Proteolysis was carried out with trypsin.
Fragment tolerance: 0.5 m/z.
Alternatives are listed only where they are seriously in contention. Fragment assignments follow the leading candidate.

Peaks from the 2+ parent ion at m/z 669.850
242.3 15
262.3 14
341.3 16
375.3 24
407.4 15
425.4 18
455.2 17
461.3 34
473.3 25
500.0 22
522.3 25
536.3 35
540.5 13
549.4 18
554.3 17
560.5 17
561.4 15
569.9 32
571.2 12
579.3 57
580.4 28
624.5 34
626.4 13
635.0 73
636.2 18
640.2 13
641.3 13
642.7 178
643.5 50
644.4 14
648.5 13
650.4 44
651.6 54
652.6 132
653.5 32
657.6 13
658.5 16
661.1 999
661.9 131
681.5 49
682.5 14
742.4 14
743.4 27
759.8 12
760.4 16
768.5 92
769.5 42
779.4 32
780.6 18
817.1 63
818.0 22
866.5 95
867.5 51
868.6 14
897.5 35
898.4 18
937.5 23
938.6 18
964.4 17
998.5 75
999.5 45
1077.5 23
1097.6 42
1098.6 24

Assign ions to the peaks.
- 661.1: precursor-H2O(2+)
- 768.5: y7
- 998.5: y9
- 681.5: y6
- 999.5: y9 isotope
- 769.5: y7 isotope
- 1097.6: y10
- 897.5: y8
- 461.3: y4
- 624.5: y5
- 1098.6: y10 isotope
- 500.0: y9(2+)
- 898.4: y8 isotope
- 682.5: y6 isotope

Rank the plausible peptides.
{"QLVTESGYTNVK": "99%"}

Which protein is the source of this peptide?
Heat shock 70 kDa protein 12A (CGI_10004348, K1PRX6), residues 628 to 639 (shared; other genes: 1).